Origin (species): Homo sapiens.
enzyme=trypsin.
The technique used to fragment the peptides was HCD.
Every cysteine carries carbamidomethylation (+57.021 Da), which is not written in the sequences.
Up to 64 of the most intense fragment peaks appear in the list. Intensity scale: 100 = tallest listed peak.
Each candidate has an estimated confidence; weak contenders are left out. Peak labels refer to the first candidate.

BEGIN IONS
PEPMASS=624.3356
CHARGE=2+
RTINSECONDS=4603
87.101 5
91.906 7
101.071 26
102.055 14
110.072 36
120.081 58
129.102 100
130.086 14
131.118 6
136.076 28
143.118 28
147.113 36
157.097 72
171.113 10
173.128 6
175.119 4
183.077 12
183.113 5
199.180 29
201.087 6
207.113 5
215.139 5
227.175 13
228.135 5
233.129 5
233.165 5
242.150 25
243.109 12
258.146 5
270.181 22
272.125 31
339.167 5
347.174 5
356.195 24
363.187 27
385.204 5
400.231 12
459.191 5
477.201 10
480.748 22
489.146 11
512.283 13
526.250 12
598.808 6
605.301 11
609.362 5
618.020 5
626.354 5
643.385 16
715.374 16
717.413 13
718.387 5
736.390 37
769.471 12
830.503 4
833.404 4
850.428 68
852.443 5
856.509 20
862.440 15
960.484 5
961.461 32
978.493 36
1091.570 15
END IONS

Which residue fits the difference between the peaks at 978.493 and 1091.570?
Observed 113.077, residue mass 113.084, matched to leucine or isoleucine (L/I).

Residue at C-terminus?
Lysine, written K.

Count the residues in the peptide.
Residues: 10.

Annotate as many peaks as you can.
101.07 (immonium Q), 102.06 (immonium E), 129.10 (a_1), 130.09 (y_1-NH3), 136.08 (immonium Y), 147.11 (y_1), 157.10 (b_1), 228.14 (int. NL), 242.15 (int. LQ), 243.11 (int. QN), 258.15 (y_2-H2O), 270.18 (b_2), 356.20 (int. LQN), 363.19 (y_3), 477.20 (int. PYSE), 480.75 (y_8-H2O^2), 512.28 (b_4), 526.25 (y_4), 736.39 (y_6), 833.40 (y_7-NH3), 850.43 (y_7), 960.48 (y_8-H2O), 961.46 (y_8-NH3), 978.49 (y_8), 1091.57 (y_9)

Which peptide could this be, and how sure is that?
[Carbamyl]-LLQNLPYSEK 99%

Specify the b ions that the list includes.
b1, b2 and b4.

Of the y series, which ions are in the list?
y1, y3, y4, y6, y7, y8 and y9.

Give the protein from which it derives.
Structural maintenance of chromosomes protein 5 (SMC5, Q8IY18), residues 1056 to 1065.

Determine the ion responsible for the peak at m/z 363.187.
The peak at m/z 363.187 is assigned to y_3, which represents the last 3 residues (SEK), charge 1+.